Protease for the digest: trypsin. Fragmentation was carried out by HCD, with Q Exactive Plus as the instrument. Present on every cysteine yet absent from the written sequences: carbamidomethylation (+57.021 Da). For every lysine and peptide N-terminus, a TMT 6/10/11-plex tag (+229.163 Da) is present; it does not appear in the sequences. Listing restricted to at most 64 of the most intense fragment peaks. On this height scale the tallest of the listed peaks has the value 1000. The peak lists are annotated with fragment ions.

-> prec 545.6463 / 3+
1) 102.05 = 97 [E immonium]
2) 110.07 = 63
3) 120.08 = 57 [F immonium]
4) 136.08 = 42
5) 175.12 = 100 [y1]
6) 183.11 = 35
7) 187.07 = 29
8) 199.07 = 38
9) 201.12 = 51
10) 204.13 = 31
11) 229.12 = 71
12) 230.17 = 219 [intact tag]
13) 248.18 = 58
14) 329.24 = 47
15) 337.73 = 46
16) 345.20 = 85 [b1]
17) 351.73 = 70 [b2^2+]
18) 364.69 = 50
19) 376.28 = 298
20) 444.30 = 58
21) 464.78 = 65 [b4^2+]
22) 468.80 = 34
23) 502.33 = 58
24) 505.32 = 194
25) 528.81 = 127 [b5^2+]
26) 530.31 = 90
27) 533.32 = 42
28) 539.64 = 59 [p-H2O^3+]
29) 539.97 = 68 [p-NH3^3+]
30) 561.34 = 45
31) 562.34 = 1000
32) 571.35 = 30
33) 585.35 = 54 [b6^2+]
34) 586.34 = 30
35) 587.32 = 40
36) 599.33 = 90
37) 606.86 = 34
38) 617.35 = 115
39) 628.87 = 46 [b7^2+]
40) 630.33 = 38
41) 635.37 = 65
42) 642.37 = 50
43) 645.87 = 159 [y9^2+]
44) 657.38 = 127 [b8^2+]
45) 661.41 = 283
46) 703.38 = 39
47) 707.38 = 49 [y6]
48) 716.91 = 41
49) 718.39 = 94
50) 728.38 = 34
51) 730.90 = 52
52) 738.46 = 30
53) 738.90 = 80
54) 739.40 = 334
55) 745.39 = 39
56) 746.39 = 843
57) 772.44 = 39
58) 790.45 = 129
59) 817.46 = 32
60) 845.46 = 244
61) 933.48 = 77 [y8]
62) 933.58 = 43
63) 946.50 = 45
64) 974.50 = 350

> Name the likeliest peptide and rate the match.
DKPEQISGFR, 99%
Likely co-fragmented peptide: VGGSSEVEVGEK/3 at m/z 545.64, with y1 376.28, y2 505.32, b4 530.31, y3 562.34, b5 617.35, y4 661.41, b6 746.39, y5 790.45, b7 845.46, b8 974.50